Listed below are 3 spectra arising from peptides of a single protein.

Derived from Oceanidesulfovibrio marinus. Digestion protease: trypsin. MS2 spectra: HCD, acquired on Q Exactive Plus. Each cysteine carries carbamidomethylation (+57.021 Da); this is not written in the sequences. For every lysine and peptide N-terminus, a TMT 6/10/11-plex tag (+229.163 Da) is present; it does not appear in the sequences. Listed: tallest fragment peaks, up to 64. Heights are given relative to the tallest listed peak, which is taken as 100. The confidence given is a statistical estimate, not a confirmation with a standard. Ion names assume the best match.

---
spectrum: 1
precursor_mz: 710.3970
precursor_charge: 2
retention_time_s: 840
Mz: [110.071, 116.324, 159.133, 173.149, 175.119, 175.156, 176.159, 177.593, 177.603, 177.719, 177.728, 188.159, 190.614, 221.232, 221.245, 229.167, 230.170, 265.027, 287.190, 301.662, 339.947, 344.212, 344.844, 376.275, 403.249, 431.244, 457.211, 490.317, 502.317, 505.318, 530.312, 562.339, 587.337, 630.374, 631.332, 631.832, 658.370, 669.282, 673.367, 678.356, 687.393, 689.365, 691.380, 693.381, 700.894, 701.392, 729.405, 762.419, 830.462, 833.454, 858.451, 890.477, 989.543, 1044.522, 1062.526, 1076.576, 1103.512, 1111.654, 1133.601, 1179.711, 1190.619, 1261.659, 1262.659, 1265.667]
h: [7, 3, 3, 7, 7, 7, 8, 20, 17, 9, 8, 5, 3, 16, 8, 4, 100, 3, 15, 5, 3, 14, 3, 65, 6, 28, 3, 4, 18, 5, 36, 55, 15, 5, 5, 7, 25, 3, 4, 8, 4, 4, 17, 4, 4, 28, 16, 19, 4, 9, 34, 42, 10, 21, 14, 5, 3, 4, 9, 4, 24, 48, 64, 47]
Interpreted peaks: y1 at 376.275, y2 at 505.318, y3 at 562.339, y4 at 691.380, y5 at 762.419, y6 at 833.454, y7 at 890.477, y8 at 989.543, y9 at 1076.576, y10 at 1133.601, b1 at 287.190, b2 at 344.212, b3 at 431.244, b4 at 530.312, b5 at 587.337, b6 at 658.370, b7 at 729.405, b8 at 858.451, b10 at 1044.522, y4-H2O at 673.367, a3 at 403.249, a4 at 502.317, a6 at 630.374, precursor-H2O^2 at 701.392, intact tag at 230.170
Assignment: GGSVGAAEGEK (prob. 0.99)

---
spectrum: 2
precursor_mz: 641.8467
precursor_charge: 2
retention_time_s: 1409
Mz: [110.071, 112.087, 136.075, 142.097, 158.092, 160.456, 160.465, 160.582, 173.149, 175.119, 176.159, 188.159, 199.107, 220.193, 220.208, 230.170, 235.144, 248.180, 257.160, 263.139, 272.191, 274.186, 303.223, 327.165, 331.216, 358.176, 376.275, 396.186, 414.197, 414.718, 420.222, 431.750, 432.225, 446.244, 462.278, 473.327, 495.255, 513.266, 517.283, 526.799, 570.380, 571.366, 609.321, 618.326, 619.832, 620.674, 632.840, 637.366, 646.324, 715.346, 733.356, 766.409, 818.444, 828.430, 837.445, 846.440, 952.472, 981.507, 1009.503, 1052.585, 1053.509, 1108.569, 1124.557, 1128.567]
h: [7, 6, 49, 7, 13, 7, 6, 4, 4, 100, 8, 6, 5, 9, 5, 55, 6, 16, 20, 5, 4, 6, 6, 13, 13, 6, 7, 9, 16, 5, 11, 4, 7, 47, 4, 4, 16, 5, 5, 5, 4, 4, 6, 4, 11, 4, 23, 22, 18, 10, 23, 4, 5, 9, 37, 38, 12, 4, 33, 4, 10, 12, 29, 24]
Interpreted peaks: y1 at 175.119, y2 at 274.186, y5 at 637.366, y6 at 766.409, y7 at 837.445, y8 at 952.472, b1 at 331.216, b2 at 446.244, b3 at 517.283, b4 at 646.324, b5 at 733.356, b6 at 846.440, b7 at 1009.503, b8 at 1108.569, y1-NH3 at 158.092, y2-NH3 at 257.160, y3-NH3 at 420.222, b5-H2O at 715.346, b6-H2O at 828.430, a1 at 303.223, a4 at 618.326, a6 at 818.444, a7 at 981.507, precursor-H2O^2 at 632.840, int YV-CO at 235.144, int YV at 263.139, Imm-R-NH3 at 112.087, Imm-Y at 136.075, intact tag at 230.170
Assignment: TDAESLYVR (prob. 0.99)

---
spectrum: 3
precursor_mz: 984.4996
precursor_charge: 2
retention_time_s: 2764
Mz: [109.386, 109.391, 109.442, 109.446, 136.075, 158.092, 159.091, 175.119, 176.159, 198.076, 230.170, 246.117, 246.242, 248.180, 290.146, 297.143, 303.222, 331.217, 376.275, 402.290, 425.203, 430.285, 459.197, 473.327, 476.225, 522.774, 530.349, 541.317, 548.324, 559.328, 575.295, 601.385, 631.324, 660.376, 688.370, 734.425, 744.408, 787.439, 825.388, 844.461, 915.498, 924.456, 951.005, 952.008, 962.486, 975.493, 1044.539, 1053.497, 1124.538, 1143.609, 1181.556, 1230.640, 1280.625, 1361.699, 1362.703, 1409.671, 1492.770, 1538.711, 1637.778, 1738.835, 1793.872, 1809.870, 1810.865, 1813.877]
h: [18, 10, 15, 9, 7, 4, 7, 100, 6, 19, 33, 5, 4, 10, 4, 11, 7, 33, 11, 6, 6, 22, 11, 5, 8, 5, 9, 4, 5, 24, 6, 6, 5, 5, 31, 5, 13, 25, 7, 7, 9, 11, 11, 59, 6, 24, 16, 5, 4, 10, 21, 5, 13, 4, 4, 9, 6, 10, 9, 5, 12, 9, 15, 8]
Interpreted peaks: y1 at 175.119, y2 at 290.146, y3 at 476.225, y4 at 575.295, y6 at 825.388, y7 at 924.456, y8 at 1053.497, y9 at 1124.538, y10 at 1181.556, y11 at 1280.625, y12 at 1409.671, y13 at 1538.711, y14 at 1637.778, b1 at 331.217, b2 at 430.285, b3 at 559.328, b4 at 688.370, b5 at 787.439, b6 at 844.461, b7 at 915.498, b8 at 1044.539, b9 at 1143.609, b10 at 1230.640, b12 at 1492.770, b14 at 1793.872, y1-NH3 at 158.092, y3-NH3 at 459.197, b3-H2O at 541.317, a1 at 303.222, a2 at 402.290, a4 at 660.376, precursor-H2O^2 at 975.493, Imm-Y at 136.075, Imm-W at 159.091, intact tag at 230.170
Assignment: TVEEVGAEVSYVWDR (prob. 0.99)

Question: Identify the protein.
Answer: Acetyl-coenzyme A carboxylase carboxyl transferase subunits beta/alpha (DQK91_13290, A0A6P1ZHS4).

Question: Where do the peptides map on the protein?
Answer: TDAESLYVR (347-355), TVEEVGAEVSYVWDR (422-436), GGSVGAAEGEK (600-610).

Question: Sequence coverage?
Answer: 35 of 755 residues; coverage 5%.